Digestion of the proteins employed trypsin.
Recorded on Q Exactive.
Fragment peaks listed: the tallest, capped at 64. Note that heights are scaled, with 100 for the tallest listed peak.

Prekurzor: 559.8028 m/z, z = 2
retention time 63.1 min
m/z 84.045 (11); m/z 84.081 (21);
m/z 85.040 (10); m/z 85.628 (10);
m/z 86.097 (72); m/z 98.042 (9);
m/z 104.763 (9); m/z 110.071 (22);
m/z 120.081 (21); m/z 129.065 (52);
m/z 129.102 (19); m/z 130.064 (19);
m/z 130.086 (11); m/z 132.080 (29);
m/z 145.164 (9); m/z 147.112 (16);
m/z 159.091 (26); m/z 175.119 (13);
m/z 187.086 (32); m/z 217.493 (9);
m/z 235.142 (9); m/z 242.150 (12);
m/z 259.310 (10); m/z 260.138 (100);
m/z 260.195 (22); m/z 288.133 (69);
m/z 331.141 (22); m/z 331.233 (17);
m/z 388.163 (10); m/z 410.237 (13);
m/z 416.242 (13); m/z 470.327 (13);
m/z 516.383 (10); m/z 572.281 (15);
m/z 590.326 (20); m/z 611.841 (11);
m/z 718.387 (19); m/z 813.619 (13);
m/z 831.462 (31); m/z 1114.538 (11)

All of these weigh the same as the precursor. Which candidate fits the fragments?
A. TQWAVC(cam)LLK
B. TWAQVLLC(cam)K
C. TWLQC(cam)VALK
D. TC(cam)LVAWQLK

Choose C, TWLQC(cam)VALK. Matched b and y ions per candidate: 2 for A, 4 for B, 8 for C and 2 for D.

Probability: 99%
Fragment ions:
a2+	260.14
Imm-L/I	86.10
b2+	288.13
y7+	831.46
Imm-W	159.09
y2+	260.20
int. C(cam)VA	331.14
Imm-K-NH3	84.08
y5+	590.33
y1-H2O+	129.10
y6+	718.39
y3+	331.23
y1+	147.11
y7++	416.24
int. LQ	242.15
Imm-Q-NH3	84.05
y1-NH3+	130.09
int. QC(cam)V	388.16